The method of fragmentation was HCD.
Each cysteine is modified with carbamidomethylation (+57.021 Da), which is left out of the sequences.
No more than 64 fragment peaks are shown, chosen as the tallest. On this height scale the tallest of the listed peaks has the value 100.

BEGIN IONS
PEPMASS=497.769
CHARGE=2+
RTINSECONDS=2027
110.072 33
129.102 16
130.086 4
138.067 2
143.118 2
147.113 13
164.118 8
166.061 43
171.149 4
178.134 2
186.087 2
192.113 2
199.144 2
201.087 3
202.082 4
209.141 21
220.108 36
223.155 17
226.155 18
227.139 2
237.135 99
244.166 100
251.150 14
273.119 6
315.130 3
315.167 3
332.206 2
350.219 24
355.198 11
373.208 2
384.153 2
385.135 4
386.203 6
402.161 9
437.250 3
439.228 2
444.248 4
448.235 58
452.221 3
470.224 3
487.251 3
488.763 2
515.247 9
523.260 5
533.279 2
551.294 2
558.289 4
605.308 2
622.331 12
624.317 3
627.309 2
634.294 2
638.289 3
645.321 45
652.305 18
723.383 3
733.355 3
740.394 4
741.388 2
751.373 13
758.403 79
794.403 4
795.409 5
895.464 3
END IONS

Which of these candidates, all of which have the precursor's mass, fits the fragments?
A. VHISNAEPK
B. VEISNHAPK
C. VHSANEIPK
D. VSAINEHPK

Option A.

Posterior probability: 99%
Fragment annotation:
| m/z | ion |
|---|---|
| 110.072 | Imm-H |
| 129.102 | y1-H2O |
| 130.086 | y1-NH3 |
| 147.113 | y1 |
| 186.087 | internal-NA |
| 201.087 | internal-AE |
| 202.082 | internal-SN |
| 209.141 | a2 |
| 223.155 | internal-HI-CO |
| 226.155 | y2-H2O |
| 227.139 | y2-NH3 |
| 237.135 | b2 |
| 244.166 | y2 |
| 251.150 | internal-HI |
| 273.119 | internal-SNA |
| 315.130 | internal-NAE |
| 315.167 | internal-ISN |
| 332.206 | b3-H2O |
| 350.219 | b3 |
| 355.198 | y3-H2O |
| 373.208 | y3 |
| 386.203 | internal-ISNA |
| 402.161 | internal-SNAE |
| 437.250 | b4 |
| 439.228 | y8-H2O^2 |
| 444.248 | y4 |
| 448.235 | y8^2 |
| 488.763 | precursor-H2O^2 |
| 533.279 | b5-H2O |
| 551.294 | b5 |
| 558.289 | y5 |
| 605.308 | b6-NH3 |
| 622.331 | b6 |
| 627.309 | y6-H2O |
| 645.321 | y6 |
| 723.383 | a7 |
| 740.394 | y7-H2O |
| 751.373 | b7 |
| 758.403 | y7 |
| 895.464 | y8 |